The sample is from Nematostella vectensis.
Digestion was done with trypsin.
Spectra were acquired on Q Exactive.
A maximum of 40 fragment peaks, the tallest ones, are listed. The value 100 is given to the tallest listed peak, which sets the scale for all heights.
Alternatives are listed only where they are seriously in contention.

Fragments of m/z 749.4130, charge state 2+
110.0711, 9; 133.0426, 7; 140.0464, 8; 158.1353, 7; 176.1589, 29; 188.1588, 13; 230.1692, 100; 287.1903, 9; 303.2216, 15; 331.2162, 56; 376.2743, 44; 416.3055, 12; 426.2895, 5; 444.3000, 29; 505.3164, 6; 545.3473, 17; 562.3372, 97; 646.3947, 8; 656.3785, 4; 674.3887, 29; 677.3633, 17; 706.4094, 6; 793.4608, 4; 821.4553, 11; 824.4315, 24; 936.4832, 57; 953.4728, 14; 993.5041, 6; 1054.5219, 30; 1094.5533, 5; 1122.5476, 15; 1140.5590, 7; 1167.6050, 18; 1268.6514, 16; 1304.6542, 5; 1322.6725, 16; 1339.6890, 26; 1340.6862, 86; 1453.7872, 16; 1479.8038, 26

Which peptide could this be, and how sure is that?
(+229.16)-TITEFDGEK(+229.16) 0.99

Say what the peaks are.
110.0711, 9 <unknown>; 133.0426, 7 <unknown>; 140.0464, 8 <unknown>; 158.1353, 7 <unknown>; 176.1589, 29 <unknown>; 188.1588, 13 <unknown>; 230.1692, 100 <cleaved tag>; 287.1903, 9 <unknown>; 303.2216, 15 <a1>; 331.2162, 56 <b1>; 376.2743, 44 <y1>; 416.3055, 12 <a2>; 426.2895, 5 <b2-H2O>; 444.3000, 29 <b2>; 505.3164, 6 <y2>; 545.3473, 17 <b3>; 562.3372, 97 <y3>; 646.3947, 8 <a4>; 656.3785, 4 <b4-H2O>; 674.3887, 29 <b4>; 677.3633, 17 <y4>; 706.4094, 6 <unknown>; 793.4608, 4 <a5>; 821.4553, 11 <b5>; 824.4315, 24 <y5>; 936.4832, 57 <b6>; 953.4728, 14 <y6>; 993.5041, 6 <b7>; 1054.5219, 30 <y7>; 1094.5533, 5 <a8>; 1122.5476, 15 <b8>; 1140.5590, 7 <unknown>; 1167.6050, 18 <y8>; 1268.6514, 16 <unknown>; 1304.6542, 5 <unknown>; 1322.6725, 16 <unknown>; 1339.6890, 26 <unknown>; 1340.6862, 86 <unknown>; 1453.7872, 16 <unknown>; 1479.8038, 26 <unknown>

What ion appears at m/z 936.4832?
m/z: 936.4832 | Ion: b6 | Description: the first 6 residues (TITEFD), charge 1+

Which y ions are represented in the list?
y1, y2, y3, y4, y5, y6, y7 and y8.

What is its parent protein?
Uncharacterized protein (NEMVEDRAFT_v1g240580, A7RTJ6), residues 374 to 382.

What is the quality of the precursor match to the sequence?
Referenced to the computed m/z of 749.4137, the error is -0.9 ppm.